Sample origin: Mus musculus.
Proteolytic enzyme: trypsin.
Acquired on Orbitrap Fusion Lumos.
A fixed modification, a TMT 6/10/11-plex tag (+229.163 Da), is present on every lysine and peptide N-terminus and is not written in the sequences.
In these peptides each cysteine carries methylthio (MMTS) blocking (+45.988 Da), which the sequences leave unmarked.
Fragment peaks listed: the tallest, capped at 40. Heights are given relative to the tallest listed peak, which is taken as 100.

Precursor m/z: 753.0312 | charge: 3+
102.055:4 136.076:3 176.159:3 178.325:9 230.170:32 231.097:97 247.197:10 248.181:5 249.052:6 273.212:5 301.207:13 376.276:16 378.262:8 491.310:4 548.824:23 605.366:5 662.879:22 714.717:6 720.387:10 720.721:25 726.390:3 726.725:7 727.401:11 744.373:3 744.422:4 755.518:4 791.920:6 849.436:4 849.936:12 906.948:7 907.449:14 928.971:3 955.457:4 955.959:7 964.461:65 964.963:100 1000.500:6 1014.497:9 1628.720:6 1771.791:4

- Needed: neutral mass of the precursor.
  Applying (m/z − 1.00728) × 3 yields 2256.072 Da.

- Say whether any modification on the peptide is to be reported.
  No.

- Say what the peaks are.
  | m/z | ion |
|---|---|
| 231.097 | y2 |
| 301.207 | b1 |
| 755.518 | b3 |
| 378.262 | b3^2+ |
| 491.310 | b5^2+ |
| 548.824 | b6^2+ |
| 605.366 | b7^2+ |
| 662.879 | b8^2+ |
| 727.401 | b9^2+ |
| 791.920 | b10^2+ |
| 849.436 | b11^2+ |
| 906.948 | b12^2+ |
| 964.461 | b13^2+ |
| 955.457 | b13-18^2+ |
| 273.212 | a1 |
| 102.055 | immonium E |
| 230.170 | tag ion |
| 907.449 | b12^2+ 13C |
| 955.959 | b13-18^2+ 13C |
| 964.963 | b13^2+ 13C |

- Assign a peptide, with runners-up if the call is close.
  APKPEDIDEEDDDVPD
How sure: 99%

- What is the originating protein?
  Transcription factor BTF3 homolog 4 (Btf3l4, Q9CQH7), residues 129 to 144.

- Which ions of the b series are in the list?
  b1, b3, b5, b6, b7, b8, b9, b10, b11, b12 and b13.

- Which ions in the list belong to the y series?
  y2.

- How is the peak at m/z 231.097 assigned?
  m/z 231.097 is due to y2, that is, the last 2 residues (PD), charge 1+.